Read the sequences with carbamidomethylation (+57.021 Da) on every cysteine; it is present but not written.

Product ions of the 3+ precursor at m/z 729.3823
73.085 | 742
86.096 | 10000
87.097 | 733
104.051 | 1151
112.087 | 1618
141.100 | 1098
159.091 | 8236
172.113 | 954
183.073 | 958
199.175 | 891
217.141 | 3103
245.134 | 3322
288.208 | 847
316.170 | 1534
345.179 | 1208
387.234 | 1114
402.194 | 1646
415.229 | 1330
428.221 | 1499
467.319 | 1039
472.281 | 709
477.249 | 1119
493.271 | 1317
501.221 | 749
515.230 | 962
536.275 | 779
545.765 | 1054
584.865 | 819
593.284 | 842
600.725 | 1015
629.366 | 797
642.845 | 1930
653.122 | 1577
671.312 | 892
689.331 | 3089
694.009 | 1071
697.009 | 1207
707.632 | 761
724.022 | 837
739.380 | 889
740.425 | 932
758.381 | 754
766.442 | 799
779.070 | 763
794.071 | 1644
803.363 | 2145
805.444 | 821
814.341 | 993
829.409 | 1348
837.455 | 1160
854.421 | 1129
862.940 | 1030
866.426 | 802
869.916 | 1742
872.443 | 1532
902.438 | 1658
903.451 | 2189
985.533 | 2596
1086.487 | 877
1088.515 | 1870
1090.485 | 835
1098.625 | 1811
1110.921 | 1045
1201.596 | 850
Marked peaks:
  477.249 y4+
  689.331 y6+
  803.363 y7+
  402.194 y7++
  902.438 y8+
  1088.515 y9+
  1201.596 y10+
  758.381 y13++
  245.134 b2+
  316.170 b3+
  415.229 b4+
  872.443 b8+
  985.533 b9+
  1098.625 b10+
  671.312 y6-H2O+
  217.141 a2+
  86.096 imm(L/I)
  104.051 imm(M)
  159.091 imm(W)
Suggested sequence: MLAVLE(+14.02)SNILWVNPDCGLK (fairly confident, 85%)
Formula: C98H160N24O28S2 | Calculated mass: 2185.1275 Da | Precursor mass error: -1.1 ppm | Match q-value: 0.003 | Residues whose order the peaks leave open: M1-L2, L5-E6, S7-N8, P14-D15, C16-K19

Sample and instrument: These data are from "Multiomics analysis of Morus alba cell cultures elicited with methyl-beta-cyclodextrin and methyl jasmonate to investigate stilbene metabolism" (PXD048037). Biological source: Morus alba. Sample conditions: material: suspension culture cells; extract: total protein, phenol extraction, tryptic digest; treatment: control (unelicited); time: 24 h. Proteins were digested with trypsin. The fragmentation method was CID, and the measurements were made on 6550 iFunnel Q-TOF LC/MS.